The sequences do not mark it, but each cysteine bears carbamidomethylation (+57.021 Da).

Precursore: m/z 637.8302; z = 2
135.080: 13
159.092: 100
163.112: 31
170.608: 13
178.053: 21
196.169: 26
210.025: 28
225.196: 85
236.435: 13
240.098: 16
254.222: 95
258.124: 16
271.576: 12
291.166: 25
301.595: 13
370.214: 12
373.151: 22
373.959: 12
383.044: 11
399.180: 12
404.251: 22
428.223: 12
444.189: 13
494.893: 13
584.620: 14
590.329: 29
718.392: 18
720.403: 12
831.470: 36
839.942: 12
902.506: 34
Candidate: ADWALQWIGSK (confidence 99%)
Modified residues: none
Error: +0.3 ppm
Intensity explained: 38%
Cleavages seen: 6 of 10
Neutral mass: 1273.646 Da
Order taken from the database: A1-W3, G9-K11
Matched peaks: Imm-W 159.092, y3 291.166, b3 373.151, y4 404.251, b4 444.189, y5 590.329, y6 718.392, y7 831.470, y8 902.506

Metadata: Protease: trypsin. Peptides were fragmented with HCD and the spectra were recorded on Q Exactive.